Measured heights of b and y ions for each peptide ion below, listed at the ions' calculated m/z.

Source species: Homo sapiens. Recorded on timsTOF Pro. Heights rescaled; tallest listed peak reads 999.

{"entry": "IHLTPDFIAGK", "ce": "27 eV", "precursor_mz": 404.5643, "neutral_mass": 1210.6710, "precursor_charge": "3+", "mzs": [251.1503,275.1714,364.2343,388.2554,465.2820,535.3239,650.3508,677.3617,747.4036,824.4301], "intensities": [435,532,726,610,999,571,246,383,843,746], "annotation": ["b2","y3","b3","y4","b4","y5","y6","b6","y7","b7"]}

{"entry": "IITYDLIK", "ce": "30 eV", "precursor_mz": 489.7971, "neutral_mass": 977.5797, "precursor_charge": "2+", "mzs": [373.2809,488.3079,606.3134,651.3712,719.3974,752.4189,865.5029], "intensities": [711,535,520,492,289,999,443], "annotation": ["y3","y4","b5","y5","b6","y6","y7"]}

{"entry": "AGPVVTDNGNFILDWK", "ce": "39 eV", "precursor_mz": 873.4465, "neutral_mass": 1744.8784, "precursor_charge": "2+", "mzs": [325.1870,333.1921,424.2554,448.2191,525.3031,561.3031,754.3730,811.3945,992.5200,1106.5629,1185.5898,1221.5898,1322.6376,1413.7009,1421.7059], "intensities": [854,747,892,844,621,921,921,776,873,378,776,456,999,572,805], "annotation": ["b4","y2","b5","y3","b6","y4","b8","b9","y8","y9","b12","y10","y11","b14","y12"]}

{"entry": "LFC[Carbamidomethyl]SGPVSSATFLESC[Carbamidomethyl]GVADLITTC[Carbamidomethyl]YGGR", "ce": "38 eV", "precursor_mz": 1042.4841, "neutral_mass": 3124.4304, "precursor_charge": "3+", "mzs": [464.2213,508.2224,565.2439,612.2559,713.3035,771.8556,814.3512,815.3716,927.4353,936.4349,1040.5193,1107.5139,1139.5276,1155.5463,1183.0436,1226.5834,1254.5824], "intensities": [729,386,513,591,999,425,270,409,237,342,541,144,281,326,646,55,248], "annotation": ["y8++","b4","b5","y5","y6","y14++","y7","y15++","y8","y17++","y9","b11","y21++","y10","y22++","y11","b12"]}

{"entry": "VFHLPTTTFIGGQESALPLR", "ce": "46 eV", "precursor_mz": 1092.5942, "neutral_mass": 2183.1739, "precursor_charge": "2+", "mzs": [384.2030,385.2558,497.2871,498.3398,656.4090,785.4516,796.4352,897.4829,970.5316,1027.5531,1044.5513,1140.6372,1157.6354,1489.8009,1687.9014], "intensities": [585,316,569,533,461,999,373,424,202,316,342,362,114,336,119], "annotation": ["b3","y3","b4","y4","y6","y7","b7","b8","y9","y10","b9","y11","b10","y14","y16"]}

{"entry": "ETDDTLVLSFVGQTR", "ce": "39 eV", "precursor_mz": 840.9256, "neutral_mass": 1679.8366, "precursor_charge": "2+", "mzs": [231.0975,404.2252,461.1514,461.2467,560.3151,562.1991,675.2832,707.3835,774.3516,794.4155,887.4357,907.4996,1006.5680,1119.6521,1335.7267], "intensities": [999,508,904,781,491,575,787,670,586,854,380,871,994,798,268], "annotation": ["b2","y3","b4","y4","y5","b5","b6","y6","b7","y7","b8","y8","y9","y10","y12"]}